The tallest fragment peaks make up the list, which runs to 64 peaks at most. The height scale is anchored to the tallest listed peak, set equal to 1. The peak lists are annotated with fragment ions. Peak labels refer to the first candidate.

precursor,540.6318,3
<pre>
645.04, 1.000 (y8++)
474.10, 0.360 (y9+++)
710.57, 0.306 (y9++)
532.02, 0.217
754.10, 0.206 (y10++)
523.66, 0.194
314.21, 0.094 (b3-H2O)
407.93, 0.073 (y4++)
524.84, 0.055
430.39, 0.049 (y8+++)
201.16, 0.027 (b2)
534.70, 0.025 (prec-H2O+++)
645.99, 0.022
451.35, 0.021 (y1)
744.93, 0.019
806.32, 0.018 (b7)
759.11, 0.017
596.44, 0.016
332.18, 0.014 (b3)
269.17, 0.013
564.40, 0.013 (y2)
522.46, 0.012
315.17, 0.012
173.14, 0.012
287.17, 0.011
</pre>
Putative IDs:
* ISMPDFDLHLK[TMTpro] (0.99)
Error: +1.4 ppm; Taxon: Homo sapiens

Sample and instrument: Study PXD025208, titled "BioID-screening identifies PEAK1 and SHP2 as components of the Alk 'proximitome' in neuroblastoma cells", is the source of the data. The specimen is from Homo sapiens. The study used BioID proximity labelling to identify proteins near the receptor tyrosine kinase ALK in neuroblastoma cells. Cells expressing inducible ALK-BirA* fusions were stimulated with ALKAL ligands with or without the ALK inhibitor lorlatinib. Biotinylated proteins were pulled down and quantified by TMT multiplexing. Streptavidin pull-down of biotinylated proteins, on-bead LysC/trypsin digestion, TMTpro 16-plex labelling, high-pH reversed-phase fractionation into 5 fractions; nanoLC C18 on Orbitrap Fusion Lumos, SPS-MS3 reporter quantitation. Sample details: strain: neuroblastoma cell line expressing inducible ALK-BirA*; material: cells; extract: streptavidin pull-down of biotinylated proteins. Proteins were proteolysed with trypsin. Acquisition details: instrument Orbitrap Fusion Lumos, fragmentation CID. Expect fragment mass errors of up to 0.5 m/z.